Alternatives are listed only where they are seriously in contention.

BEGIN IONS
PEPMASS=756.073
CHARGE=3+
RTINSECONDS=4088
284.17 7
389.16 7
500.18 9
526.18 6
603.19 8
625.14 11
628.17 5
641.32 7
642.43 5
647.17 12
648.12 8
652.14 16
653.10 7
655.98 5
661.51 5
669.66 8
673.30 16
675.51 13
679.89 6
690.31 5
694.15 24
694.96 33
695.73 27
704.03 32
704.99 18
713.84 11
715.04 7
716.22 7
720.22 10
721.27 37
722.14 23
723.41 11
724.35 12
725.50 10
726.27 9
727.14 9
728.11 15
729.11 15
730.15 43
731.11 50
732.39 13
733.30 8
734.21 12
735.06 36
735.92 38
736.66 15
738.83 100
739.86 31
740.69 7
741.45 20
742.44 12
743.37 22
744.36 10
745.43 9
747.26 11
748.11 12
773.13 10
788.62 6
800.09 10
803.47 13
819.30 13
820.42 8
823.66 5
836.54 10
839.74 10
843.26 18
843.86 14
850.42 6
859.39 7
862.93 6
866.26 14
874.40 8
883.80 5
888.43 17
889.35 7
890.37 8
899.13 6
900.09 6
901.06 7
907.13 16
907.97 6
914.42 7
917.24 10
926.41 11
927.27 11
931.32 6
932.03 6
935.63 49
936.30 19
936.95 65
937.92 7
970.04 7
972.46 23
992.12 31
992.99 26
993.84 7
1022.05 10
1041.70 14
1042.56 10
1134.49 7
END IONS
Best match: IAVIGQSLFGQE(+57.02)VYC(+57.02)QLRK
Reliability: 35%
Other contenders: nothing close
Precursor neutral mass: 2265.197 Da
Identified fragments: b3 = 284.17 | y17^3+ = 694.96 | y11^2+ = 743.37 | b14-18^2+ = 773.13 | y13^2+ = 843.26 | y6-17 = 850.42 | y14^2+ = 907.13 | y15^2+ = 935.63 | y16^2+ = 992.12 | y17^2+ = 1041.70 | y8-18 = 1134.49

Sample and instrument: Sample conditions: material: liver. The enzyme used for digestion was trypsin. Fragmentation method: CID. Fragments were measured at unit resolution, so match them within 0.5 m/z.